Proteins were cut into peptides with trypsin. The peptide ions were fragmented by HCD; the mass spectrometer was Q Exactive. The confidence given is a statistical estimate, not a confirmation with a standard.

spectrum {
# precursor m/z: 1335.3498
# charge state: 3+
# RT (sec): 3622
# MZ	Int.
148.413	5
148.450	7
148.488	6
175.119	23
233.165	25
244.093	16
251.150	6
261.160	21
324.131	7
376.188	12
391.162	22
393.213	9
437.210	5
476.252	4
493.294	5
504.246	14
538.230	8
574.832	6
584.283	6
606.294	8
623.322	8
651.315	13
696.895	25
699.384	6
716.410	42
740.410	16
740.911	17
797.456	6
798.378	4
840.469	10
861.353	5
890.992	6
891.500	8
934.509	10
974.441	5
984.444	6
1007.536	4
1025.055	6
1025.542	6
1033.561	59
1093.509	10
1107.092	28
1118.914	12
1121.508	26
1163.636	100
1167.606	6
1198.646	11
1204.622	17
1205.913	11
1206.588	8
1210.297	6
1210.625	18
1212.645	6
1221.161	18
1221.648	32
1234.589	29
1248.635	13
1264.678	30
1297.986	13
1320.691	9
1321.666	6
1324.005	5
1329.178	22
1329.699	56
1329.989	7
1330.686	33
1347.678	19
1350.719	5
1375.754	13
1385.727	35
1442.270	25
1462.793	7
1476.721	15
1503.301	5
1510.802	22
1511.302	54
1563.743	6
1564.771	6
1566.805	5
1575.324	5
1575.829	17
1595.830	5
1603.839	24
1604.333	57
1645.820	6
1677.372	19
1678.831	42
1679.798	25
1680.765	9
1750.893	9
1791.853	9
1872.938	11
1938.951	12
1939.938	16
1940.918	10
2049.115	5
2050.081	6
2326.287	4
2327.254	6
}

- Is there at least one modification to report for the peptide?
  Nope.

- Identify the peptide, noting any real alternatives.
  LFDQFFGEHLLESDLFPTSTSLSPFYLRPPSFLR, probability 0.99

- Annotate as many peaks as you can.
  y1 (175.119) | a2 (233.165) | int. DQ (244.093) | int. HL (251.150) | b2 (261.160) | int. GEH (324.131) | b3 (376.188) | int. FDQ (391.162) | a4 (476.252) | b4 (504.246) | int. FDQF (538.230) | y9 2+ (574.832) | a5 (623.322) | b5 (651.315) | y11 2+ (696.895) | y6-NH3 (699.384) | y6 (716.410) | y12 2+ (740.410) | y12 2+ iso1 (740.911) | b6 (798.378) | y14 2+ (840.469) | y15 2+ (890.992) | y15 2+ iso1 (891.500) | y16 2+ (934.509) | b8 (984.444) | y18-NH3 2+ (1025.055) | y18 2+ (1033.561) | a9 (1093.509) | y19 2+ (1107.092) | b9 (1121.508) | y20 2+ (1163.636) | y31 3+ (1210.297) | y31 3+ iso1 (1210.625) | y21-NH3 2+ (1212.645) | y21 2+ (1221.161) | b10 (1234.589) | y32 3+ (1248.635) | y23 2+ (1329.178) | b11 (1347.678) | y11-NH3 (1375.754) | y24 2+ (1385.727) | y25 2+ (1442.270) | y12-NH3 (1462.793) | b12 (1476.721) | y26 2+ (1510.802) | y26 2+ iso1 (1511.302) | b13 (1563.743) | y27-NH3 2+ (1566.805) | y27 2+ (1575.324) | y27 2+ iso1 (1575.829) | y28 2+ (1603.839) | y28 2+ iso1 (1604.333) | y29 2+ (1677.372) | y30 2+ (1750.893) | b15 (1791.853)